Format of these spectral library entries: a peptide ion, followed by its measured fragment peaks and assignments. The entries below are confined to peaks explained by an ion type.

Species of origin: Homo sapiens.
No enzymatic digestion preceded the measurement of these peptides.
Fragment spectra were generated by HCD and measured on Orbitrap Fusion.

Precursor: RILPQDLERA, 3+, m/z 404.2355
86.0962 1829 "immonium L/I" | 112.0867 712 "immonium R-NH3" | 226.1186 1147 "internal PQ" | 229.1295 481 "y2-NH3" | 242.1975 1531 "a2" | 246.1560 585 "y2" | 270.1924 1952 "b2" | 304.6977 540 "b5^2+" |
341.1454 948 "internal PQD" | 355.2814 3367 "a3" | 375.1986 2472 "y3" | 383.2765 10000 "b3" | 406.2008 1466 "y7-NH3^2+" | 414.7138 771 "y7^2+" | 480.3291 394 "b4" | 488.2826 3074 "y4" |
603.3099 6396 "y5" | 608.3883 545 "b5" | 706.3864 412 "b6-NH3" | 714.3416 2150 "y6-NH3" | 723.4142 1448 "b6" | 731.3674 833 "y6"
Estimated confidence: 99%

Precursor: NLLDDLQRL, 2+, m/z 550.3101
84.0443 1080 "immonium Q-NH3" | 86.0963 5684 "immonium L/I" | 88.0392 838 "immonium D" | 101.0708 395 "immonium Q" | 112.0868 306 "immonium R-NH3" | 200.1395 7300 "a2" | 201.1235 468 "internal LD-CO" | 228.1345 3420 "b2" |
229.1184 321 "internal LD" | 288.2035 734 "y2" | 341.2187 1615 "b3" | 344.1454 608 "internal LDD" | 399.2356 315 "y3-NH3" | 416.2621 1477 "y3" | 484.7617 772 "b8^2+" | 493.2878 266 "y8^2+" |
529.3465 1787 "y4" | 541.3040 320 "precursor-H2O^2+" | 541.7990 433 "precursor-NH3^2+" | 644.3732 2292 "y5" | 741.3889 468 "y6-H2O" | 759.3997 7397 "y6" | 872.4837 10000 "y7"
Estimated confidence: 99%

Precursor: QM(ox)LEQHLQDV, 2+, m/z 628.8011
101.0708 1482 "a1" | 110.0711 5630 "immonium H" | 118.0861 1542 "y1" | 233.1132 2568 "y2" | 243.1342 955 "internal LE" | 251.1501 1223 "internal HL" | 258.0906 860 "b2-H2O" | 259.0748 4868 "b2-NH3" |
276.1015 897 "b2" | 343.1611 1415 "y3-H2O" | 361.1718 1025 "y3" | 372.1587 1884 "b3-NH3" | 377.1569 1242 "internal EQH-H2O" | 379.2089 968 "internal QHL" | 383.1713 1549 "b6-H2O^2+" | 395.1675 1181 "internal EQH" |
503.7427 1297 "b8-H2O^2+" | 508.2517 1193 "internal LEQH" | 512.7476 1798 "b8^2+" | 561.2559 1833 "b9-H2O^2+" | 561.7512 1847 "b9-NH3^2+" | 570.2617 1327 "b9^2+" | 611.3141 1046 "y5" | 619.7954 10000 "precursor-H2O^2+" |
739.3721 915 "y6" | 765.3336 1393 "b6-H2O" | 766.3201 1024 "b6-NH3" | 868.4164 1166 "y7" | 879.4037 1234 "b7-NH3" | 896.4272 922 "b7" | 981.4984 2528 "y8" | 1007.4592 2463 "b8-NH3" |
1122.4867 1260 "b9-NH3"
Estimated confidence: 99%

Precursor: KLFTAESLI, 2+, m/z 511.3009
84.0441 347 "immonium E-H2O" | 84.0804 3452 "immonium K-NH3" | 86.0961 10000 "immonium L/I" | 102.0546 350 "immonium E" | 120.0804 1000 "immonium F" | 132.1015 4644 "y1" | 173.1281 669 "internal SL-CO" | 201.1232 516 "internal SL" |
245.1858 605 "y2" | 371.2439 255 "b3-H2O" | 380.2055 259 "b7-H2O^2+" | 389.2546 422 "b3" | 436.7481 782 "b8-H2O^2+" | 445.7532 445 "b8^2+" | 490.3022 306 "b4" | 561.3397 534 "b5" |
690.3821 830 "b6" | 759.4033 1523 "b7-H2O" | 777.4141 2649 "b7" | 862.5046 333 "a8" | 872.4875 601 "b8-H2O" | 890.4984 5269 "b8"
Estimated confidence: 99%

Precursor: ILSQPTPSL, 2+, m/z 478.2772
84.0443 479 "immonium Q-NH3" | 86.0963 10000 "immonium L/I" | 101.0708 809 "immonium Q" | 132.1018 2720 "y1" | 157.0971 1250 "internal PS-CO" | 167.0815 368 "internal PS-H2O" | 171.1128 805 "internal PT-CO" | 181.0972 775 "internal PT-H2O" |
185.0921 2094 "internal PS" | 199.1078 1052 "internal PT" | 199.1806 3850 "a2" | 201.1235 399 "y2-H2O" | 216.0980 1538 "internal SQ" | 219.1341 1740 "y2" | 227.1756 3508 "b2" | 298.1765 905 "y3-H2O" |
311.1715 396 "internal LSQ-H2O" | 314.2077 406 "b3" | 316.1869 8672 "y3" | 329.1822 388 "internal LSQ" | 383.1929 399 "internal PTPS" | 414.1988 447 "internal SQPT" | 417.2349 461 "y4" | 424.2558 1118 "b4-H2O" |
442.2662 2133 "b4" | 469.2716 1815 "precursor-H2O^2+" | 496.2769 902 "y5-H2O" | 514.2875 3118 "y5" | 622.3561 1422 "b6-H2O" | 640.3665 3369 "b6" | 711.3667 605 "y7-H2O" | 729.3766 563 "y7" |
806.4396 884 "b8-H2O" | 824.4502 1823 "b8"
Estimated confidence: 99%